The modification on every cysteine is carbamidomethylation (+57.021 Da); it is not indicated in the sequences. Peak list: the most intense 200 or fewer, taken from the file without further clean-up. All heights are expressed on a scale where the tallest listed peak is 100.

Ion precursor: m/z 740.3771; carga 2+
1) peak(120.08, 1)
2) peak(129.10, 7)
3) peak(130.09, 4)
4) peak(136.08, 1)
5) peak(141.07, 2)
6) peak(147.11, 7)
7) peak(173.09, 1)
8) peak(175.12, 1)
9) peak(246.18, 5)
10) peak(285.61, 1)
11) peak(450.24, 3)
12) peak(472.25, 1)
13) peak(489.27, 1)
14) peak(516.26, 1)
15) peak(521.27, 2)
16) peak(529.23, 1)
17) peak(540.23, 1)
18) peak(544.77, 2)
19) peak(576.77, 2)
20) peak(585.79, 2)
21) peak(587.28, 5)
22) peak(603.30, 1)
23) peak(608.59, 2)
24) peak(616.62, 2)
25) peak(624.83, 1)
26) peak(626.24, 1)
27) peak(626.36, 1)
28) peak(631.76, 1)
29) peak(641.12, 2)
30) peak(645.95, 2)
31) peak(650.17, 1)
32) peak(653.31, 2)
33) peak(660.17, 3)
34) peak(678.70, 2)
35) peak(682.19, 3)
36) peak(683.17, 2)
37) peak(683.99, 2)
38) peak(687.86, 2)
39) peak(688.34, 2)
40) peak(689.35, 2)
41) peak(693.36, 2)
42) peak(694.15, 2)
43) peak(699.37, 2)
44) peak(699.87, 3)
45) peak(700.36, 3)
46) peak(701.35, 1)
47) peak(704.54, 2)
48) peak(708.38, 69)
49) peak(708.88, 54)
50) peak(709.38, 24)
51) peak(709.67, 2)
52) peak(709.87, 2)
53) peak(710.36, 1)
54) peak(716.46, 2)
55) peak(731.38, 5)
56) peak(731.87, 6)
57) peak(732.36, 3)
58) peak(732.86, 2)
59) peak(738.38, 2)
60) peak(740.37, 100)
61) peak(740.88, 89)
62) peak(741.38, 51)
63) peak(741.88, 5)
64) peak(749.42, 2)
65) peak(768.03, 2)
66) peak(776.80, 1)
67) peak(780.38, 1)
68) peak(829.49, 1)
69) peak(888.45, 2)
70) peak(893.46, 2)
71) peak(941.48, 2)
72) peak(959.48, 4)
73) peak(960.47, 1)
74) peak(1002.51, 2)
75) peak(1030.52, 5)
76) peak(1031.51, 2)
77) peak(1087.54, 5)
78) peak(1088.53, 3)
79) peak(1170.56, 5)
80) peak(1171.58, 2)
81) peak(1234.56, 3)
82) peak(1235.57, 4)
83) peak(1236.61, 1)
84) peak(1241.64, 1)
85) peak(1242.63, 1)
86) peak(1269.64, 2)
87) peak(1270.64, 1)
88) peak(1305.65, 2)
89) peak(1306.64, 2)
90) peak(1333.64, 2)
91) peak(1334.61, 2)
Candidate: LSRDDISTAAGM(+15.99)VK, confident, 99%
Elemental formula: C60H106N18O23S
Precursor error: -0.2 ppm
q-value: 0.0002
Taxon: Homo sapiens
Observed mass: 1478.740 Da
Residues the ladder does not order: L1-D4
Assigned peaks: 129.10 (y1-H2O), 130.09 (y1-NH3), 147.11 (y1), 246.18 (y2), 450.24 (y4), 472.25 (b4), 521.27 (y5), 587.28 (b5), 693.36 (y7), 700.36 (b6), 708.38 (precursor-CH4SO^2+), 708.88 (precursor-CH4SO^2+ isotope), 709.38 (precursor-CH4SO^2+ 2nd isotope), 731.38 (precursor-H2O^2+), 731.87 (precursor-NH3^2+), 740.37 (precursor^2+), 740.88 (precursor^2+ isotope), 741.38 (precursor^2+ 2nd isotope), 780.38 (y8), 888.45 (b8), 941.48 (b9-H2O), 959.48 (b9), 960.47 (b9 isotope), 1030.52 (b10), 1031.51 (b10 isotope), 1087.54 (b11), 1088.53 (b11 isotope), 1234.56 (b12), 1235.57 (b12 isotope), 1269.64 (b13-CH4SO), 1270.64 (b13-CH4SO isotope), 1305.65 (a13), 1306.64 (a13 isotope), 1333.64 (b13)

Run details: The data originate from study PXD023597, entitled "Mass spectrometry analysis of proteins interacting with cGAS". The sample comes from Homo sapiens. Sample conditions: strain: HEK293A; material: cell lysate immunoprecipitate; extract: S-protein agarose pull-down, SDS-PAGE gel slices, trypsin digest. The digest was prepared with trypsin. For these measurements the instrument was LTQ Orbitrap Elite and fragmentation was done by HCD.